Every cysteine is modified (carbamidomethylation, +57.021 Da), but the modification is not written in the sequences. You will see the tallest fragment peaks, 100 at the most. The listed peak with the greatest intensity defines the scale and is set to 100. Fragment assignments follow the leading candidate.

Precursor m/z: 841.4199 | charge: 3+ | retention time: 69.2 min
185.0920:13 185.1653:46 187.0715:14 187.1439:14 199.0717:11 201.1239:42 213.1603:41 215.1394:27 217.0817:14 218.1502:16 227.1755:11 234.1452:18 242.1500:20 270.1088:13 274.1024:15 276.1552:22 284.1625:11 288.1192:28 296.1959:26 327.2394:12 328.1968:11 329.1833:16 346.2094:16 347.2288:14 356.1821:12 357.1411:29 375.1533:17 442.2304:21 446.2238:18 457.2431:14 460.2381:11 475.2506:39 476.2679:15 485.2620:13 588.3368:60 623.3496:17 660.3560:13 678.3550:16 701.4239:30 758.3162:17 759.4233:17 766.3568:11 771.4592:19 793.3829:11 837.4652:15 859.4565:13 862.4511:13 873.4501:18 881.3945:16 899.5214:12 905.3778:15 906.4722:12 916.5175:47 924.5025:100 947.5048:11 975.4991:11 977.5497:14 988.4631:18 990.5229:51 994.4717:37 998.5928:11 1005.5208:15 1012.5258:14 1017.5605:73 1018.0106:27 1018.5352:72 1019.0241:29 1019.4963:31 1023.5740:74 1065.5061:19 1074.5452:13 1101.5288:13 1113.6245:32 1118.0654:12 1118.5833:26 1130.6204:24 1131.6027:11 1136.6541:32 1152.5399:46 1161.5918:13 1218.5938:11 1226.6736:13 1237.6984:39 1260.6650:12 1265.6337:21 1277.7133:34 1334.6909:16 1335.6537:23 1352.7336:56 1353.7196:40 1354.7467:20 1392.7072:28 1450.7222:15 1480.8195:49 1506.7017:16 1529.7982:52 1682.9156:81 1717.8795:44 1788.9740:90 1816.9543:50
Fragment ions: 1017.5605 -> y9, 588.3368 -> y5, 1529.7982 -> y13, 1816.9543 -> y16, 916.5175 -> y8, 1717.8795 -> y15, 201.1239 -> y2-NH3, 475.2506 -> y4, 1277.7133 -> y11, 1113.6245 -> y10-NH3, 701.4239 -> y6, 357.1411 -> b4-H2O, 288.1192 -> b3, 1018.0106 -> y18++, 1130.6204 -> y10, 442.2304 -> internal-LEQA, 375.1533 -> b4, 218.1502 -> y2, 346.2094 -> y3, 329.1833 -> y3-NH3, 274.1024 -> internal-GES, 457.2431 -> y4-H2O, 270.1088 -> b3-H2O, 1074.5452 -> y19++, 859.4565 -> y15++, 1260.6650 -> y11-NH3, 1118.0654 -> y20++, 328.1968 -> y3-H2O
Likeliest peptide: TGESISMVTSHDFITSQILEQAK (confident, 99%)
Formula: C108H176N28O39S; Mass error: +0.3 ppm; Intensity explained: 31%; Bonds covered: 15 of 22; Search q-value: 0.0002; Protein match: 3-methyl-2-oxobutanoate hydroxymethyltransferase (CAALFM_C100510WA, Q5ABB3); Neutral mass: 2521.238 Da; Stretches of unproven order: T1-E3, S6-M7, T9-S10, H11-D12, S16-Q17, A22-K23
Likely co-fragmented peptide: TTKDTLVSTLFELSK, 2+, precursor 841.96. Ions: 234.1452 -> y2, 347.2288 -> y3, 446.2238 -> b4, 660.3560 -> b6, 759.4233 -> b7, 924.5025 -> y8, 947.5048 -> b9, 1023.5740 -> y9, 1136.6541 -> y10, 1352.7336 -> y12

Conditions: Species: Candida albicans. Sample conditions: strain: T0; genotype: wild type; material: cells; medium: YPD; time: exponential phase (OD 1.0-1.5). Proteins were cut into peptides with trypsin. For these measurements the instrument was Q Exactive.